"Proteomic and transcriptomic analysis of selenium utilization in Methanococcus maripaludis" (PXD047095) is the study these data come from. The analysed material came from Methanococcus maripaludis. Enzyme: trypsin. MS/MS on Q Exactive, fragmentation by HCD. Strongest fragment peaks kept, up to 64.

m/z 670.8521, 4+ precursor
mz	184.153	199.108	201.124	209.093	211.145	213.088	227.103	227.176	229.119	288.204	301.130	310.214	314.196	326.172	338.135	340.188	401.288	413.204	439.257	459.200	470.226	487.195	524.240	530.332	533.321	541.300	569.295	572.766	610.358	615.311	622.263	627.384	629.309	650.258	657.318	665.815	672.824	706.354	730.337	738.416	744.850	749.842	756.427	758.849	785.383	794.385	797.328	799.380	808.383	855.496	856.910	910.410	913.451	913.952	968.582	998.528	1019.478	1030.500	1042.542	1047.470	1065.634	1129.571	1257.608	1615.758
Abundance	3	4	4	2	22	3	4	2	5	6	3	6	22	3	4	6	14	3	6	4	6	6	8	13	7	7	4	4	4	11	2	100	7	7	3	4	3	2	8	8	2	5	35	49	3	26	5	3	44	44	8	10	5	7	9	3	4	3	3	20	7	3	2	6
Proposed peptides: {"GEYHYFIHPISDGVPLVEPELLR": "99%"}
Elemental formula: C126H186N30O35
Monoisotopic mass: 2679.3697 Da
Cleavages seen: 18 of 22
Neutral mass: 2679.379 Da
Residues whose order the peaks leave open: G1-H4, L22-R23
Matched peaks:
  288.20 y2
  401.29 y3
  530.33 y4
  627.38 y5
  314.20 y5²⁺
  756.43 y6
  855.50 y7
  968.58 y8
  1065.63 y9
  533.32 y9²⁺
  487.20 b4
  650.26 b5
  797.33 b6
  910.41 b7
  1047.47 b8
  524.24 b8²⁺
  572.77 b9²⁺
  1257.61 b10
  629.31 b10²⁺
  672.82 b11²⁺
  730.34 b12²⁺
  758.85 b13²⁺
  1615.76 b14
  808.38 b14²⁺
  856.91 b15²⁺
  913.45 b16²⁺
  610.36 y5-NH3
  738.42 y6-H2O
  749.84 b13-H2O²⁺
  799.38 b14-H2O²⁺
  459.20 a4
  622.26 a5
  1019.48 a8
  199.11 internal EP-CO
  201.12 internal IS
  209.09 internal EP-H2O
  211.15 internal PI
  227.10 internal EP
  227.18 internal LL
  229.12 internal VE
  301.13 internal YH
  310.21 internal VPL
  326.17 internal VEP
  340.19 internal PEL
  413.20 internal PISD
  439.26 internal PLVE
  470.23 internal PISDG
  569.30 internal PISDGV
  913.95 b16²⁺+i